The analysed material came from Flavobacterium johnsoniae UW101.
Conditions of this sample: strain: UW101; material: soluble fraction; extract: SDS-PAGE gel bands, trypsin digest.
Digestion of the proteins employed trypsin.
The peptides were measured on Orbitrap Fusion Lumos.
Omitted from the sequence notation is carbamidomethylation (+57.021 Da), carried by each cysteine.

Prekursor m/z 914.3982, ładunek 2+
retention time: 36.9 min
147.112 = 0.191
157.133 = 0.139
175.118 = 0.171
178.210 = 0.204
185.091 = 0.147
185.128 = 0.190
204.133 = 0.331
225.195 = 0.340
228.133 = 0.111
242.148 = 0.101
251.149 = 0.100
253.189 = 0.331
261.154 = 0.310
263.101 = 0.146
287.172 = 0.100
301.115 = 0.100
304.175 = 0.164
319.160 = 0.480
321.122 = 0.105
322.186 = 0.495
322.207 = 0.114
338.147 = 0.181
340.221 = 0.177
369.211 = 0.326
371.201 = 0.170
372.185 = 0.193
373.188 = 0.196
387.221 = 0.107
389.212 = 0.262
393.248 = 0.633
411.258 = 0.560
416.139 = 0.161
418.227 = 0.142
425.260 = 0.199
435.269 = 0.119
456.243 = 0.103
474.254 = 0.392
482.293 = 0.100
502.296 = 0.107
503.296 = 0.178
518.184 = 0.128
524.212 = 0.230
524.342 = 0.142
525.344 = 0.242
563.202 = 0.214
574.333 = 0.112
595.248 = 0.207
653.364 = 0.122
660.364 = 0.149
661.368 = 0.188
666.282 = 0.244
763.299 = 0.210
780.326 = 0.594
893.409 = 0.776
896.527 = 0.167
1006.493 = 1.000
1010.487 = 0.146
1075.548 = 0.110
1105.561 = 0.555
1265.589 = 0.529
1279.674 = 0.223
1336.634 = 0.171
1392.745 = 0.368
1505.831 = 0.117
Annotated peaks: 175.12 [y1 +R] | 338.15 [y2 +M(+31.99)] | 524.21 [y4 +GE] | 595.25 [y5 +A] | 666.28 [y6 +A] | 780.33 [y7 +N] | 893.41 [y8 +L] | 1006.49 [y9 +L] | 1105.56 [y10 +V] | 1265.59 [y11 +C] | 1336.63 [y12 +A] | 263.10 [b2 +FD] | 563.20 [b5 +DNA] | 321.12 [y2-17] | 763.30 [y7-17] | 301.12 [int DNA] | 373.19 [int CVL] | 416.14 [int DDNA]
Hits:
1. FDDNACVLLNAAGEM(+31.99)R (confidence 90%)
Calculated monoisotopic mass: 1826.7927 Da | Precursor error: -6.0 ppm | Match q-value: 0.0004 | Order taken from the database: F1-D2, D3-N4, G13-E14